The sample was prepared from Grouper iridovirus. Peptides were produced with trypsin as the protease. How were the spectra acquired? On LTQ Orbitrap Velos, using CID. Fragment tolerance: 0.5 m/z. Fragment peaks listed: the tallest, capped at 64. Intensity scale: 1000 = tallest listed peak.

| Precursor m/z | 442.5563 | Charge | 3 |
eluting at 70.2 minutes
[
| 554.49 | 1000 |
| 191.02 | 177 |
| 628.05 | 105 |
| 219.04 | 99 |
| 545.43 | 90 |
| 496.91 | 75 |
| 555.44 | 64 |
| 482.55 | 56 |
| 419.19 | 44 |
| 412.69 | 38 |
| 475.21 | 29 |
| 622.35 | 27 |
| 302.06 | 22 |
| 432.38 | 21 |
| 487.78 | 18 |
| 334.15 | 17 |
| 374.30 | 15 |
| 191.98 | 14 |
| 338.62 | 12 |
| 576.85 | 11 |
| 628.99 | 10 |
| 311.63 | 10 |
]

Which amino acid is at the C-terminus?
Alanine [A].

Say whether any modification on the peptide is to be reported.
No.

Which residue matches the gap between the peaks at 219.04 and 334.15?
The gap amounts to 115.11; the matching residue is aspartate (D) at residue mass 115.03.

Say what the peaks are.
475.21 = y(4) | 622.35 = y(5) | 432.38 = y(7) 2+ | 496.91 = y(8) 2+ | 554.49 = y(9) 2+ | 628.05 = y(10) 2+ | 419.19 = y(10) 3+ | 219.04 = b(2) | 334.15 = b(3) | 545.43 = y(9)-H2O 2+ | 191.02 = a(2)

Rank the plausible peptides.
AFDEKLFTFHA (99%)

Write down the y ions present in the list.
y4, y5, y7, y8, y9 and y10.

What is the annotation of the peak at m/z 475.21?
You are looking at y(4) at m/z 475.21, which corresponds to the last 4 residues (TFHA), charge 1+.